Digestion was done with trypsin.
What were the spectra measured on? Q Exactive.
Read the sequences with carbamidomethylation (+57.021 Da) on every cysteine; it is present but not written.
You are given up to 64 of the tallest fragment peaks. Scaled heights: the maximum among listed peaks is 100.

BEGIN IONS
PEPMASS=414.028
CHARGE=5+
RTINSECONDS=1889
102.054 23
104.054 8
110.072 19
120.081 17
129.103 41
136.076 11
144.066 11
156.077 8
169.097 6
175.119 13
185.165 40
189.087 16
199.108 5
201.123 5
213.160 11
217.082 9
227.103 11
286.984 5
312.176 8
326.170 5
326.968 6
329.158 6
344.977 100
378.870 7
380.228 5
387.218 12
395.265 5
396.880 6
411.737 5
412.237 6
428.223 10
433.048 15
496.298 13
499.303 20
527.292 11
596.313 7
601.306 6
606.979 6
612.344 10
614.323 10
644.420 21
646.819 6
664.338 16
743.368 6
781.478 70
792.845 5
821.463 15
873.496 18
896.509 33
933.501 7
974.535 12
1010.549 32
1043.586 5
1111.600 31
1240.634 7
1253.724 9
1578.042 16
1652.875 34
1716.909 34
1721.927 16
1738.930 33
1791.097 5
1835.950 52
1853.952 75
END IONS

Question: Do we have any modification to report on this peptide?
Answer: Modifications to report: none.

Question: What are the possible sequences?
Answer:
  IVDGRVVSETNDTRVLRH - confident, 99%

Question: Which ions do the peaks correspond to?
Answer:
* 102.054 = imm. E
* 110.072 = imm. H
* 156.077 = y1+
* 185.165 = a2+
* 189.087 = internal SE-CO
* 213.160 = b2+
* 217.082 = internal SE
* 312.176 = y2+
* 329.158 = internal DGR
* 428.223 = internal VDGR
* 664.338 = y11++
* 781.478 = y6+
* 896.509 = y7+
* 1010.549 = y8+
* 1111.600 = y9+
* 1240.634 = y10+
* 1721.927 = y15-NH3+
* 1738.930 = y15+
* 1835.950 = y16-H2O+
* 1853.952 = y16+

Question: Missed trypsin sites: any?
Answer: 3 found, after R5, R14 and R17.

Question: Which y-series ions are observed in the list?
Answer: y1, y2, y6, y7, y8, y9, y10, y11, y15 and y16.

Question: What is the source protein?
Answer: Keratin, type I cytoskeletal 18 (Krt18, P05784), residues 406 to 423.

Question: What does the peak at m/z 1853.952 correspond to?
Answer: m/z 1853.952 = y16+; the last 16 residues (DGRVVSETNDTRVLRH), charge 1+.